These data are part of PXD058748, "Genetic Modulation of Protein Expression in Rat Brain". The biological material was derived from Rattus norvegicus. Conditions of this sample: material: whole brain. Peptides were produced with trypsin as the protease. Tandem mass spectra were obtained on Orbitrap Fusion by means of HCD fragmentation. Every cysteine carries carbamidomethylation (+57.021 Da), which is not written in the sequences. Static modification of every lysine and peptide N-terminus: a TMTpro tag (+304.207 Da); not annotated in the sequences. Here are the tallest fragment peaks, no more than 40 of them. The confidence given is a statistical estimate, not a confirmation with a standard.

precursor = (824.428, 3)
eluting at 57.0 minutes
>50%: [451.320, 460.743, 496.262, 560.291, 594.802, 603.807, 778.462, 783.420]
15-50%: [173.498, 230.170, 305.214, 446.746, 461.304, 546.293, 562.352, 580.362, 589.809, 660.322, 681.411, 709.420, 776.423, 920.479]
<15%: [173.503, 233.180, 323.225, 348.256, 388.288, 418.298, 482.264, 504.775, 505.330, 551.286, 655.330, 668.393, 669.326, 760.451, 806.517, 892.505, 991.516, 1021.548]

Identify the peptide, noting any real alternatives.
- LSYDHAQSMIENPTEK	secure, 99%

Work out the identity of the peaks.
451.320 y1 | 580.362 y2 | 681.411 y3 | 778.462 y4 | 892.505 y5 | 1021.548 y6 | 418.298 b1 | 505.330 b2 | 668.393 b3 | 783.420 b4 | 920.479 b5 | 460.743 b5^2 | 991.516 b6 | 496.262 b6^2 | 560.291 b7^2 | 603.807 b8^2 | 669.326 b9^2 | 562.352 y2-18 | 760.451 y4-18 | 551.286 b7-18^2 | 594.802 b8-18^2 | 660.322 b9-18^2 | 305.214 whole tag

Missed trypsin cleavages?
It has none.

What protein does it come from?
DIS3-like exonuclease 2 (Dis3l2, A0A0G2K6W6), residues 504 to 519.

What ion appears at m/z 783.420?
The ion at m/z 783.420 is b4, corresponding to the first 4 residues (LSYD), charge 1+.